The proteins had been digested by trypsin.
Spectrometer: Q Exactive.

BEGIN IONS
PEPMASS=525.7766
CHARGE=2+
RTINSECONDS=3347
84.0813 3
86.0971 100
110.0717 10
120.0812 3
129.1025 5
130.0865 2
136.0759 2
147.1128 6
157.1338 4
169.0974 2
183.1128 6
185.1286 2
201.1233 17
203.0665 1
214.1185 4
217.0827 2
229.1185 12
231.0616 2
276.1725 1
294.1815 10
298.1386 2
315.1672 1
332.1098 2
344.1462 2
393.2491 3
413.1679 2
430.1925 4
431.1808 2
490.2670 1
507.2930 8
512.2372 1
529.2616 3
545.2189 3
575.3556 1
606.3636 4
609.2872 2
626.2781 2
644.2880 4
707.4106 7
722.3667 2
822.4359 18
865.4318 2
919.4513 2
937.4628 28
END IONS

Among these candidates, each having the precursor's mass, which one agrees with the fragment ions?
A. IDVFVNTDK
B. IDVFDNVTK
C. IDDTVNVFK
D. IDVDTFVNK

Best fit: C

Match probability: 99%
Labelled peaks: 84.0813 -> K-NH3 immonium; 86.0971 -> L/I immonium; 120.0812 -> F immonium; 129.1025 -> y1-H2O+; 130.0865 -> y1-NH3+; 147.1128 -> y1+; 201.1233 -> a2+; 203.0665 -> internal DD-CO; 214.1185 -> internal VN; 217.0827 -> internal DT; 229.1185 -> b2+; 231.0616 -> internal DD; 276.1725 -> y2-H2O+; 294.1815 -> y2+; 315.1672 -> internal TVN; 332.1098 -> internal DDT; 344.1462 -> b3+; 393.2491 -> y3+; 430.1925 -> internal DTVN; 431.1808 -> internal DDTV; 490.2670 -> y4-NH3+; 507.2930 -> y4+; 606.3636 -> y5+; 707.4106 -> y6+; 822.4359 -> y7+; 919.4513 -> y8-H2O+; 937.4628 -> y8+